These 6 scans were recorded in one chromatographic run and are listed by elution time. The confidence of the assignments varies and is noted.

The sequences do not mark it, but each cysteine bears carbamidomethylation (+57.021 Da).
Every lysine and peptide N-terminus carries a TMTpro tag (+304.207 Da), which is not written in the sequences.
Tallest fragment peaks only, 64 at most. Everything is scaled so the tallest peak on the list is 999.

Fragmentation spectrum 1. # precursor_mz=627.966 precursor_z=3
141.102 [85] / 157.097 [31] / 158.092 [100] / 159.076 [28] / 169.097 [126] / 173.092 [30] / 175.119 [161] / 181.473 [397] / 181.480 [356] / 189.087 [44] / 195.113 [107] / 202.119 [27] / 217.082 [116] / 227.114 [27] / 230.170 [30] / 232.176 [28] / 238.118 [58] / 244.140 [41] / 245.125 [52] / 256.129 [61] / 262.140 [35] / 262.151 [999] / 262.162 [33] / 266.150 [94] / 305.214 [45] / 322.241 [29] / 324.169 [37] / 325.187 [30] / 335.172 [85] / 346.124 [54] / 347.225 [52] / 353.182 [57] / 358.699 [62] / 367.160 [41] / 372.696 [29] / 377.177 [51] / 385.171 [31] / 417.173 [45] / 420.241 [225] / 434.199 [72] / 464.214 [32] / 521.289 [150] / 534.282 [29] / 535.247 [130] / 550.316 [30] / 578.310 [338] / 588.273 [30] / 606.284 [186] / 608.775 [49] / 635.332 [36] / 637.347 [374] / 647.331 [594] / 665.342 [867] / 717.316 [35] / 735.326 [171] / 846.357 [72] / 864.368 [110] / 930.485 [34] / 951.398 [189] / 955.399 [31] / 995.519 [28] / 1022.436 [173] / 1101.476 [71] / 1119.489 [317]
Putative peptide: DTGSPPASEEATGDSR with an M+1 precursor (99%)
Molecular formula: C69[13C]7H122N20[15N]2O33 | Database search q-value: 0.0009 | Protein match: KICSTOR complex protein ITFG2 (Itfg2, Q91WI7) | Measured neutral mass: 1880.876 Da (M+1 peak)
Peak labels: 175.119 y1, 262.151 y2, 377.177 y3, 434.199 y4, 535.247 y5, 606.284 y6, 735.326 y7, 864.368 y8, 951.398 y9, 1022.436 y10, 1119.489 y11, 608.775 y12++, 420.241 b1, 521.289 b2, 578.310 b3, 665.342 b4, 930.485 b7, 158.092 y1-NH3, 244.140 y2-H2O, 245.125 y2-NH3, 417.173 y4-NH3, 588.273 y6-H2O, 717.316 y7-H2O, 846.357 y8-H2O, 1101.476 y11-H2O, 647.331 b4-H2O, 550.316 a3, 637.347 a4, 141.102 int PA-CO, 159.076 int TG, 169.097 int PA, 173.092 int AT, 189.087 int SE-CO, 195.113 int PP, 217.082 int SE, 238.118 int PAS-H2O, 256.129 int PAS, 266.150 int PPA, 346.124 int SEE, 353.182 int SPPA, 385.171 int PASE, 305.214 cleaved tag

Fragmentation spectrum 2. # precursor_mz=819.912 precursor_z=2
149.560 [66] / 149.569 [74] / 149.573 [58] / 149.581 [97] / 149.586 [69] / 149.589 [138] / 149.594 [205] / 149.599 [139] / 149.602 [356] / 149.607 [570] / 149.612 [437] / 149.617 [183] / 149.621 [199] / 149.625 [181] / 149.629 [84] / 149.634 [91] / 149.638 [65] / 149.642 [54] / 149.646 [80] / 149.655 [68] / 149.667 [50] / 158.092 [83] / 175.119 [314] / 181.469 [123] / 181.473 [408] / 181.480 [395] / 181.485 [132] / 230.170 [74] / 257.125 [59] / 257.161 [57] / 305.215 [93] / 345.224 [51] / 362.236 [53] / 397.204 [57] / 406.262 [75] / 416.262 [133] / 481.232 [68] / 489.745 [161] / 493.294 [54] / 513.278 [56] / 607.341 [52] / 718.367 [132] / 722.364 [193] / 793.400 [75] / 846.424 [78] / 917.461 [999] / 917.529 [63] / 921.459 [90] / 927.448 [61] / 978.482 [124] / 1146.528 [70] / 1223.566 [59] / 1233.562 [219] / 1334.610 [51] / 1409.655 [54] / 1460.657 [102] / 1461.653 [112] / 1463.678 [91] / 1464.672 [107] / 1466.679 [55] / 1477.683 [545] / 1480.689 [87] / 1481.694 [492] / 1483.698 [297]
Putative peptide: TSGGDAQGMNAAVR (99%)
Molecular formula: C59[13C]7H112N20[15N]2O24S | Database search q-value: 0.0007 | Measured neutral mass: 1637.809 Da
Peak labels: 175.119 y1, 345.224 y3, 416.262 y4, 718.367 y7, 846.424 y8, 917.461 y9, 1146.528 y12, 1233.562 y13, 406.262 b1, 493.294 b2, 607.341 b4, 722.364 b5, 793.400 b6, 921.459 b7, 978.482 b8, 1223.566 b10, 158.092 y1-NH3, 257.161 y2-NH3, 513.278 y5-NH3, 257.125 int AQG, 305.215 cleaved tag

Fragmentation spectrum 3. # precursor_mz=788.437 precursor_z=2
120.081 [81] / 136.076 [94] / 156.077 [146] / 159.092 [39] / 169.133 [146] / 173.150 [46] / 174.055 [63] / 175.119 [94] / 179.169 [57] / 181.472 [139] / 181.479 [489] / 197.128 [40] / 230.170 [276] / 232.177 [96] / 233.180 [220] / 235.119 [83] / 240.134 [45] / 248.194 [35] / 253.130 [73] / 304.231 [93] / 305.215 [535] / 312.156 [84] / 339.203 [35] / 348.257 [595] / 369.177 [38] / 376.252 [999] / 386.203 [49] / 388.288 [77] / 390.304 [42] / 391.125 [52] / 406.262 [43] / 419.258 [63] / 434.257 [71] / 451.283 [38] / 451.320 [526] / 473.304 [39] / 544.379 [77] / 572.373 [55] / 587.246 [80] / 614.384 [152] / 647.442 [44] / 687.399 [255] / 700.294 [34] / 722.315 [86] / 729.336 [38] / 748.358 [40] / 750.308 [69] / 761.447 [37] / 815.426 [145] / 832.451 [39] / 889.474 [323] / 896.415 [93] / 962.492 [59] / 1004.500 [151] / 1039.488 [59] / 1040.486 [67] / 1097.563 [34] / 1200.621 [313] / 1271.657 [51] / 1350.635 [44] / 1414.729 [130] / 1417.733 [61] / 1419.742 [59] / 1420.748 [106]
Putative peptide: APVDGW[Dioxidation]YK (90%)
Molecular formula: C61[13C]14H112N12[15N]4O20 | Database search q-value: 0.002 | Measured neutral mass: 1574.859 Da
Peak labels: 451.320 y1, 614.384 y2, 832.451 y3, 889.474 y4, 1004.500 y5, 1200.621 y7, 376.252 b1, 473.304 b2, 572.373 b3, 687.399 b4, 962.492 b6, 815.426 y3-NH3, 348.257 a1, 544.379 a3, 169.133 int PV-CO, 197.128 int PV, 312.156 int PVD, 369.177 int PVDG, 391.125 int DGW[Dioxidation], 587.246 int PVDGW[Dioxidation], 750.308 int PVDGW[Dioxidation]Y, 136.076 immonium Y, 159.092 immonium W, 305.215 cleaved tag

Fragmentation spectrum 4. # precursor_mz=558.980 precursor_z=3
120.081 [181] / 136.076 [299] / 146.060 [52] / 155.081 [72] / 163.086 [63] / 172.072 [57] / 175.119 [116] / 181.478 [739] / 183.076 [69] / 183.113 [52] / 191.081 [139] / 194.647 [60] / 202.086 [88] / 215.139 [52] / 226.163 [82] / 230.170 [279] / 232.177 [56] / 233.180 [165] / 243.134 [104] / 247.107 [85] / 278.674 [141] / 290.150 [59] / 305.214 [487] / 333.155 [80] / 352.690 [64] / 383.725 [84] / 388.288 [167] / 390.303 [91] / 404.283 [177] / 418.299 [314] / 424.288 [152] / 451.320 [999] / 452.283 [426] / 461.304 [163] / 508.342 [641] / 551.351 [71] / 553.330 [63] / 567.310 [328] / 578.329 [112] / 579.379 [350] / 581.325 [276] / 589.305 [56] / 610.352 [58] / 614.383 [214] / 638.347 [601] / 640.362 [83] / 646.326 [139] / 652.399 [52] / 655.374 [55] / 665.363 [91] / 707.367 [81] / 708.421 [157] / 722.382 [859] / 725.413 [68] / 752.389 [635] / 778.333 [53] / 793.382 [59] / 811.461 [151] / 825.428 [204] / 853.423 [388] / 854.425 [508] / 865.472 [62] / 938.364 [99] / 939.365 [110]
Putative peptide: LCSGMIEAGK with an M+1 precursor (99%)
Molecular formula: C59[13C]14H126N14[15N]4O21S2 | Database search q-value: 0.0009 | Protein match: Arf-GAP with coiled-coil, ANK repeat and PH domain-containing protein (Acap3, Q6NXL5) | Measured neutral mass: 1673.918 Da (M+1 peak)
Peak labels: 451.320 y1, 226.163 y1++, 508.342 y2, 579.379 y3, 708.421 y4, 418.299 b1, 578.329 b2, 665.363 b3, 722.382 b4, 853.423 b5, 390.303 a1, 825.428 a5, 305.214 cleaved tag, 854.425 b5 M+1

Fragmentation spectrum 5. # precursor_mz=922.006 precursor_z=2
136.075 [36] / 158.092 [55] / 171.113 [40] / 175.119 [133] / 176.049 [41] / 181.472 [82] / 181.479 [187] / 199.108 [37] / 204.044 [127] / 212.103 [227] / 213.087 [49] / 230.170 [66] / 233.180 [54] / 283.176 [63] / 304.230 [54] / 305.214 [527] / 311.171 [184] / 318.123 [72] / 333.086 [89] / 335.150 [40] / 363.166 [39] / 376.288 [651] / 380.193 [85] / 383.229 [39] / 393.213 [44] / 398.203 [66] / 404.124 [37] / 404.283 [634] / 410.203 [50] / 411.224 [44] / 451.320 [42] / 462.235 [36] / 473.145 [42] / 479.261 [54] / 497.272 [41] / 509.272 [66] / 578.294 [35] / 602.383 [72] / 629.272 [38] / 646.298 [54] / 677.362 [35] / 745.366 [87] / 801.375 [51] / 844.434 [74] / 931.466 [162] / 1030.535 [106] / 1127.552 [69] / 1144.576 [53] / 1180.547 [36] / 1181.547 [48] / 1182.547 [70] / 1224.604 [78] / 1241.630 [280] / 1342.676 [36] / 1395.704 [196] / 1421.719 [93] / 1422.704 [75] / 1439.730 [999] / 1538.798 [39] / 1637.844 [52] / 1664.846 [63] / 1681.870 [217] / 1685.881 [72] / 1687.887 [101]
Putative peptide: VPTPNVSVVDLT[Dehydrated]CR (50%); VPTPNVSVVD[Dehydrated]LTCR (40%)
Measured neutral mass: 1841.997 Da
Peak labels, taking the likeliest candidate: 175.119 y1, 335.150 y2, 646.298 y5, 745.366 y6, 844.434 y7, 931.466 y8, 1030.535 y9, 1144.576 y10, 1241.630 y11, 1342.676 y12, 1439.730 y13, 404.283 b1, 602.383 b3, 158.092 y1-NH3, 318.123 y2-NH3, 629.272 y5-NH3, 1127.552 y10-NH3, 1224.604 y11-NH3, 1421.719 y13-H2O, 1422.704 y13-NH3, 376.288 a1, 171.113 int PT-CO, 199.108 int PT, 212.103 int PN, 311.171 int PNV, 398.203 int PNVS, 410.203 int PTPN, 411.224 int VDLT[Dehydrated], 497.272 int PNVSV, 509.272 int PTPNV, 305.214 cleaved tag

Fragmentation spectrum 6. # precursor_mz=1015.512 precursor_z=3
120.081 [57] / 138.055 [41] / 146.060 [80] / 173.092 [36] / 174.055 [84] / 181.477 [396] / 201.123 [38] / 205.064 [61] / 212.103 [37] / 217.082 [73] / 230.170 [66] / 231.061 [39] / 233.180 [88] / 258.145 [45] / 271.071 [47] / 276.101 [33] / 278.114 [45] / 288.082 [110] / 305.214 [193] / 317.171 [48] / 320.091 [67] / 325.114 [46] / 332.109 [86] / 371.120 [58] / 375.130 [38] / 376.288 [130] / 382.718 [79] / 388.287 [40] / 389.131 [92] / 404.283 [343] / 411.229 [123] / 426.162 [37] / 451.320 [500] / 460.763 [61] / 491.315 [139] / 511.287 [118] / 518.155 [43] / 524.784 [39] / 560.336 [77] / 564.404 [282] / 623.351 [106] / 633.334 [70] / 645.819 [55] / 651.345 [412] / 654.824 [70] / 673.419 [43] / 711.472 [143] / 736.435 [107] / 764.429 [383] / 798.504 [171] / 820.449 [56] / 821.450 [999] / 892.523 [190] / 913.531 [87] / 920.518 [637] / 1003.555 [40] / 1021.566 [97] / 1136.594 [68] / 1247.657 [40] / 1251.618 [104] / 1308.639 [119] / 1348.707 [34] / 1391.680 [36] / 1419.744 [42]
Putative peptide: VSCLGVTDDGM[Oxidation]AVATGSW[Trp->Kynurenin]DSFLK (85%); anything else (15%)
Molecular formula: C119[13C]14H212N28[15N]4O44S2 | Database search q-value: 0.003 | Measured neutral mass: 3043.514 Da
Peak labels: 451.320 y1, 564.404 y2, 711.472 y3, 798.504 y4, 913.531 y5, 1247.657 y8, 1348.707 y9, 1419.744 y10, 404.283 b1, 491.315 b2, 651.345 b3, 764.429 b4, 821.450 b5, 920.518 b6, 1021.566 b7, 1136.594 b8, 1251.618 b9, 1308.639 b10, 633.334 b3-H2O, 1003.555 b7-H2O, 1391.680 b11-CH4SO, 376.288 a1, 623.351 a3, 736.435 a4, 892.523 a6, 173.092 int AT, 201.123 int VT, 205.064 int GM[Oxidation], 217.082 int TD, 231.061 int DD, 258.145 int GVT, 276.101 int GM[Oxidation]A, 278.114 int SW[Trp->Kynurenin], 288.082 int DDG, 320.091 int DGM[Oxidation], 332.109 int TDD, 389.131 int TDDG, 120.081 immonium F, 305.214 cleaved tag

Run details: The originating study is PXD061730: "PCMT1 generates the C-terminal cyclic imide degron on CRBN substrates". Organisms in this study: Homo sapiens and Mus musculus. Sample details: run type: fraction series; material: hippocampus; tmt channels: wild type and Crbn knockout mice (4 each); fraction: 14. The protein sample was treated with trypsin for digestion. Measured on Orbitrap Eclipse (HCD).